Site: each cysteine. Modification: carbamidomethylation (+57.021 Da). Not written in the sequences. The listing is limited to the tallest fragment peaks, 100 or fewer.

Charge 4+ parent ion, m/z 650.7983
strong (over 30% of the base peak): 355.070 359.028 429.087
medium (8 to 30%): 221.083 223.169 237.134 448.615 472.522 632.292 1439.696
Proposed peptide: VHNSGHYTNEACSVSQFEQHLR [60%]
Peak annotations: 237.134 [b2 +VH] | 632.292 [b6]

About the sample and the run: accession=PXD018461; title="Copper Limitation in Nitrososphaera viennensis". Sample organism: Nitrososphaera viennensis EN76. Sample details: strain: EN76; material: cells; treatment: copper limitation (TETA chelator); time: 13 days; extract: TRIzol protein extract. Digest: trypsin. Measured on Q Exactive Plus. Fragment peaks have been charge-reduced to 1+ wherever their charge could be determined.